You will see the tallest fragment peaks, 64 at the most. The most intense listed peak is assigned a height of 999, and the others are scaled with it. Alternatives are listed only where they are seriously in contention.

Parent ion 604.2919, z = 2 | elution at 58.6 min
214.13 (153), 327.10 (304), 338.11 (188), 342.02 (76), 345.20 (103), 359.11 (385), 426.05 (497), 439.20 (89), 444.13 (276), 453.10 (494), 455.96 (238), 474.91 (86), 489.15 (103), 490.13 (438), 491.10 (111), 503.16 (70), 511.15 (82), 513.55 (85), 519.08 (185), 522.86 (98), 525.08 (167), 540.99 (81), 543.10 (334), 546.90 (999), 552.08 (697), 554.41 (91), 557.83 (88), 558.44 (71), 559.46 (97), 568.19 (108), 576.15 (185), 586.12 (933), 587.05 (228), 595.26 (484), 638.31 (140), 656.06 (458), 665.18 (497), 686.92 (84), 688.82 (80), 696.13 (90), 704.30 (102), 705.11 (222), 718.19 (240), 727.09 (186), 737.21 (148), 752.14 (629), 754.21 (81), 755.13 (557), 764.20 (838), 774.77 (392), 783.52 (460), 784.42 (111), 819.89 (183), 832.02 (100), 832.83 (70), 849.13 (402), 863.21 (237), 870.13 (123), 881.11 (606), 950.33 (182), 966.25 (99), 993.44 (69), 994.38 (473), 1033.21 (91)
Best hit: VNIEFDMPSR
Confidence: 0.99
Elemental formula: C52H82N14O17S | Monoisotopic mass: 1206.5703 Da | Precursor mass error: -0.9 ppm | Backbone bonds with an ion: 6 of 9 | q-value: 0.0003 | Observed mass: 1206.569 Da
What each peak is:
y3: 359.11
y4: 490.13
y6: 752.14
y7: 881.11
y8: 994.38
b2: 214.13
b3: 327.10
b6: 718.19
b7: 849.13
b9: 1033.21
y3-NH3: 342.02
y7-H2O: 863.21
b5-NH3: 586.12
parent-H2O(2+): 595.26
y4 M+1: 491.10
b5-NH3 M+1: 587.05

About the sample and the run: Proteolysis: trypsin. Acquisition: CID on Orbitrap Fusion Lumos. Fragments were measured at unit resolution, so match them within 0.5 m/z.